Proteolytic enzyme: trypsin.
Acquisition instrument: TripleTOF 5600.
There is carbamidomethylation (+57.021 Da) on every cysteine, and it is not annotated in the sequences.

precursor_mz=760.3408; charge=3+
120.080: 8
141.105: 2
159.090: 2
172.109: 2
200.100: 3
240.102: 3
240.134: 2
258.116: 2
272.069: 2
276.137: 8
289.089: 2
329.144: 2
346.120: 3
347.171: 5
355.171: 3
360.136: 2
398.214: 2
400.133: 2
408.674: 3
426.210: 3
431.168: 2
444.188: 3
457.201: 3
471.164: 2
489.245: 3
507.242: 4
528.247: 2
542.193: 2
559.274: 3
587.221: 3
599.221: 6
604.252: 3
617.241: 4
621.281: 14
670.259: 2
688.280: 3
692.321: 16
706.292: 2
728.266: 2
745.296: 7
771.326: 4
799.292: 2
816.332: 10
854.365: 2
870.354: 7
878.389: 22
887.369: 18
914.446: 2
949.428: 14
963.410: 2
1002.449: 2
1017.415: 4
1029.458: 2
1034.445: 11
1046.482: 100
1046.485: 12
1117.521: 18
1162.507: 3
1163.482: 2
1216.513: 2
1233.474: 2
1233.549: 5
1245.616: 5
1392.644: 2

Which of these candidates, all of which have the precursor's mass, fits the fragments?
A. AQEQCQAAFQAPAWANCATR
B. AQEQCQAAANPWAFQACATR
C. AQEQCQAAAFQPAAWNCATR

A fits best. Matched b and y ions stand at 19 for A, 9 for B and 14 for C.

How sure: 99%
Ions assigned: y4 at 507.242; y5 at 621.281; y6 at 692.321; y7 at 878.389; y8 at 949.428; y9 at 1046.485; y10 at 1117.521; y10++ at 559.274; y12 at 1392.644; b2 at 200.100; b3 at 329.144; b4 at 457.201; b5 at 617.241; b6 at 745.296; b7 at 816.332; b8 at 887.369; b9 at 1034.445; b10 at 1162.507; b11 at 1233.549; y5-NH3 at 604.252; y9-NH3 at 1029.458; b5-H2O at 599.221; b6-NH3 at 728.266; b7-NH3 at 799.292; b8-NH3 at 870.354; b9-NH3 at 1017.415; b11-NH3 at 1216.513; a2 at 172.109; internal APA at 240.134; internal FQ at 276.137; internal ANC at 346.120; internal AFQ at 347.171; internal CQA at 360.136; internal CQAA at 431.168; immonium F at 120.080; immonium W at 159.090